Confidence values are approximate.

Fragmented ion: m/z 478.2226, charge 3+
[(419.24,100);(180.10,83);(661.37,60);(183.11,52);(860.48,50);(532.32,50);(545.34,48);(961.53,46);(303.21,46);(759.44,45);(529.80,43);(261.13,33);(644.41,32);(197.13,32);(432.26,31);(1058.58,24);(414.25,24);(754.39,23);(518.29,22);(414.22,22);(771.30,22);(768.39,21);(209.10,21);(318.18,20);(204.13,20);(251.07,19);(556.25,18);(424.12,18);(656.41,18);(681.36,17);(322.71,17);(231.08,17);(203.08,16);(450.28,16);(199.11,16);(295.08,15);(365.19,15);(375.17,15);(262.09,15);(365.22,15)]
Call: DGYSM[+15.9949]IFDKNAR
Conf.: tentative, 60%
Other contenders: none of these, tentative, 40%
Precursor neutral mass: 1431.646 Da
Interpreted peaks: no assignments
Looks chimeric with: LM[+15.9949]NPTTDVLEKR (3+), giving b2 261.13, y2 303.21, b3 375.17, y3 432.26, y4 545.34, y5 644.41, y6 759.44, y7 860.48, y8 961.53, y9 1058.58

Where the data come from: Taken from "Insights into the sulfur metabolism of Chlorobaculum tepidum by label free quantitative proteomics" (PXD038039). Sample organism: Chlorobaculum tepidum TLS. Experimental condition: material: whole cell lysate; time: 40 hours post incubation. Proteins were cut into peptides with trypsin. The method of fragmentation was HCD.